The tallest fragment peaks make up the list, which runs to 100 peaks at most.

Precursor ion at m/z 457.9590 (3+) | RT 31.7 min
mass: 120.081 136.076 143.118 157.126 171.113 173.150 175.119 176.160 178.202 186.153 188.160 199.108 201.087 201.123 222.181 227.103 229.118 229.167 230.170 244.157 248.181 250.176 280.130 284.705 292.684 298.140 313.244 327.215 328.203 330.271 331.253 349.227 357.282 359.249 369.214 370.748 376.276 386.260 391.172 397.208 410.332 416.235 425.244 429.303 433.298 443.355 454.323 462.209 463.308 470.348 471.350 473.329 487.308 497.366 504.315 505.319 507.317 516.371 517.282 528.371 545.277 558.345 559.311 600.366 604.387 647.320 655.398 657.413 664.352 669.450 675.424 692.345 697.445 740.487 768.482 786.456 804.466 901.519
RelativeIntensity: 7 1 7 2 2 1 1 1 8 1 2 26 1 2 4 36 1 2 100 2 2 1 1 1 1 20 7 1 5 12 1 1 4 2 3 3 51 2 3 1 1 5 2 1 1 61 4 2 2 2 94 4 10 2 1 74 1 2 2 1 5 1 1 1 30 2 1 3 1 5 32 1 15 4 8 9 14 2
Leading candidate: K(+229.16)IPEAVEK(+229.16) 0.55; or (+229.16)-KIPEAVEK(+229.16) 0.40
Protein: Ubiquitin carboxyl-terminal hydrolase 10 (Usp10, P52479)
Position in protein: 98-105
Measured neutral mass: 1370.855 Da
Matched peaks (best match):
int(AV-CO) 143.12
int(AV) 171.11
int(PE-CO) 199.11
int(EA) 201.09
int(VE-CO) 201.12
int(PE) 227.10
int(VE) 229.12
whole tag 230.17
y2-H2O++ 244.16
int(PEA-H2O) 280.13
b3++ 284.71
int(PEA) 298.14
a1 330.27
b4++ 349.23
y1-NH3 359.25
y1 376.28
int(PEAV) 397.21
a2 443.36
b2-NH3 454.32
b2 471.35
y2-H2O 487.31
y2 505.32
y3 604.39
y4-H2O 657.41
a4 669.45
y4 675.42
b4 697.45
a5 740.49
b5 768.48
y5-H2O 786.46
y5 804.47
y6 901.52

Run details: This one is from Mus musculus. Liver lysed in 8 M urea/TEAB, digested with LysC and trypsin, TMT 10-plex labelled, basic pH reverse-phase fractionation into 24 fractions, each run 2 h on Easy nLC 1200 with Orbitrap Fusion Lumos, HCD MS2. Recorded for this sample: run type: fraction series; material: liver; genotype: Hlcs floxed; time: 24 h fasted; tmt mix: eGFP-injected control and iCre-injected Hlcs liver knockout; fraction: 13. enzyme=trypsin. Acquired on Orbitrap Fusion Lumos with HCD.